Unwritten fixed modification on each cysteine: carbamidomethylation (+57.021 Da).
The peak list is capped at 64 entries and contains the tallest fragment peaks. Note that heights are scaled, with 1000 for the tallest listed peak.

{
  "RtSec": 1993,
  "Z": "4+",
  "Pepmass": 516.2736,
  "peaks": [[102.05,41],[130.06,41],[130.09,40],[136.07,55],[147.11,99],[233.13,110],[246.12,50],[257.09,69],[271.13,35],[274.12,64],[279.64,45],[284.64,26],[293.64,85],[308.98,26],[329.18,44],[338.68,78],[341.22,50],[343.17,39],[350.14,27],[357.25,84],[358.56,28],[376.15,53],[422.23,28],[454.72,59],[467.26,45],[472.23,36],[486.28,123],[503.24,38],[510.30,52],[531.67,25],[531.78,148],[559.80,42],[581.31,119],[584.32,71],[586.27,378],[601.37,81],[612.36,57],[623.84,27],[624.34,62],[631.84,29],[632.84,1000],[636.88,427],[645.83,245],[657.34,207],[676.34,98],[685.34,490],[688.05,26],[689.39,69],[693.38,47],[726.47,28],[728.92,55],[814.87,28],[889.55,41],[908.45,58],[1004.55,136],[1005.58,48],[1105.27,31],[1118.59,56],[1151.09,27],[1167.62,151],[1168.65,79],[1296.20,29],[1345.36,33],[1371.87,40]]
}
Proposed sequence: NRNSNVIPYDYNRVPLK
How sure: secure, 99%
PTMs: none
Chemical formula: C91H144N28O27
Calculated mass: 2061.0756 Da
Precursor mass error: -5.0 ppm
Share of listed intensity explained: 49%
Protein match: Receptor-type tyrosine-protein phosphatase C (PTPRC, P08575)
Taxon: Homo sapiens
Fragment annotation: 130.09 y1-NH3, 136.07 imm Y, 147.11 y1, 284.64 b5-H2O++, 293.64 b5++, 343.17 b6++, 357.25 y3, 376.15 int(PYD), 422.23 y10+++, 472.23 b4, 584.32 y9++, 586.27 b5, 632.84 y10++, 657.34 a6, 685.34 b6, 1004.55 y8, 1167.62 y9

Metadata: Source organism: Homo sapiens. Digested with trypsin. Fragmentation was done with HCD.